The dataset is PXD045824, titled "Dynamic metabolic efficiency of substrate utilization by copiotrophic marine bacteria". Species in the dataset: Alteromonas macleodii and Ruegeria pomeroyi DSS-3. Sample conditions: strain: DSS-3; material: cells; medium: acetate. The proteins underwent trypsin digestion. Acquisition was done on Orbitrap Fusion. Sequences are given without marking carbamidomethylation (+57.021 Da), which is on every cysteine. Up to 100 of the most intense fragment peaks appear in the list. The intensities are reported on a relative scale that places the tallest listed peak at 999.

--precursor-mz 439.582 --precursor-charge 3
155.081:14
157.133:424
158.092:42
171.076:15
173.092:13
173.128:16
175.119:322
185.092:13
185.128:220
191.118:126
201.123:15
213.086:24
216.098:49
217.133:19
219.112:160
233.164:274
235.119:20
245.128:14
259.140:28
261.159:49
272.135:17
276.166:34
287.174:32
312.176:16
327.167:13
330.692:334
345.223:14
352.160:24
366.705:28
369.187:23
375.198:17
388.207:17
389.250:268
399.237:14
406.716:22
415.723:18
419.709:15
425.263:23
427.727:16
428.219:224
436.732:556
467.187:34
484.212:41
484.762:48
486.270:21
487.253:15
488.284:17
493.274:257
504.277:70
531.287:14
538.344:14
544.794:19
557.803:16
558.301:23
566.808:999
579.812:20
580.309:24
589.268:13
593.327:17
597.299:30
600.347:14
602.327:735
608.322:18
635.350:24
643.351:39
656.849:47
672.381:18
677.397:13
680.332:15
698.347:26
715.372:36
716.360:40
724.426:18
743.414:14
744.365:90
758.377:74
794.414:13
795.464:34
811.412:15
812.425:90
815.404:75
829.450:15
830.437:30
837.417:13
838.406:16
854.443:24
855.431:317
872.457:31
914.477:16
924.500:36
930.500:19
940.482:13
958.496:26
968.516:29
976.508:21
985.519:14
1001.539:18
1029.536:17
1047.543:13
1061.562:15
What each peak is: 157.133: a2; 158.092: y1-NH3; 175.119: y1; 185.092: int(PD-CO); 185.128: b2; 191.118: int(AF-CO); 213.086: int(PD); 219.112: int(AF); 233.164: int(FL-CO); 259.140: y2-NH3; 261.159: int(FL); 272.135: int(DR); 276.166: y2; 330.692: y5^2; 369.187: int(PDR); 388.207: y6^2; 389.250: y3; 427.727: y7-H2O^2; 428.219: y7-NH3^2; 436.732: y7^2; 484.212: int(PDRD); 484.762: y8-NH3^2; 486.270: y4-H2O; 487.253: y4-NH3; 493.274: y8^2; 504.277: y4; 557.803: y9-H2O^2; 566.808: y9^2; 593.327: y10-H2O^2; 597.299: int(PDRDL); 602.327: y10^2; 643.351: y5-NH3; 698.347: int(PDRDLT); 758.377: y6-NH3; 854.443: y7-H2O; 855.431: y7-NH3; 872.457: y7; 968.516: y8-NH3
What it could be:
* LAFLPDRDLTR	0.99
Modified residues: none; Monoisotopic mass: 1315.7248 Da; Share of listed intensity explained: 81%; Backbone bonds with an ion: 10 of 10; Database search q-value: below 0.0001; Species: Ruegeria pomeroyi; Precursor neutral mass: 1315.724 Da; Order taken from the database: none